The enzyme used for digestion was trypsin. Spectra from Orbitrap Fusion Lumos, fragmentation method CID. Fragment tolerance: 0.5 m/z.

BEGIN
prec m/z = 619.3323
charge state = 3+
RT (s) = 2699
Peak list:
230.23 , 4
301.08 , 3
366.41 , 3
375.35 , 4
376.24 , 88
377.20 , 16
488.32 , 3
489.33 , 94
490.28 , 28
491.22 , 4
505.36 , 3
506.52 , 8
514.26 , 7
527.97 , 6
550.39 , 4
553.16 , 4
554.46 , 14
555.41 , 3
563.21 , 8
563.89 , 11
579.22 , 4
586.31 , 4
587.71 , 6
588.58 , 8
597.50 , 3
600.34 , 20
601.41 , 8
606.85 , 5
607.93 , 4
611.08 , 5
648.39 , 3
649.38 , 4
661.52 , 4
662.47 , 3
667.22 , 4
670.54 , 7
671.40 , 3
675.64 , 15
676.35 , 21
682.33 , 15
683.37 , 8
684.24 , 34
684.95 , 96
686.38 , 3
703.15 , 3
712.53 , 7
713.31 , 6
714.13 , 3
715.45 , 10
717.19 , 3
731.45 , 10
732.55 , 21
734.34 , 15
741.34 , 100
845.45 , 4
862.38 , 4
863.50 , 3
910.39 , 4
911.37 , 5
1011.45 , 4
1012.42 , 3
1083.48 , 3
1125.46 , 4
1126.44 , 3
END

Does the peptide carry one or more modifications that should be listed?
Yes, modified as follows: a TMT 6/10/11-plex tag on K14.

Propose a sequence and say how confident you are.
RPSPDEPMTNLELK(+229.16) (prob. 0.99)

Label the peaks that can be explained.
376.24 = y1, 377.20 = y1 iso1, 489.33 = y2, 490.28 = y2 iso1, 506.52 = b9++, 553.16 = b5, 554.46 = b10-H2O++, 563.21 = b10++, 600.34 = y3-H2O, 601.41 = y3-H2O iso1, 675.64 = b12-H2O++ or b12-NH3++, 682.33 = b6, 683.37 = b6 iso1, 684.24 = b12++, 731.45 = y4, 741.34 = b13++, 845.45 = y5, 910.39 = b8, 1011.45 = b9, 1012.42 = b9 iso1, 1125.46 = b10, 1126.44 = b10 iso1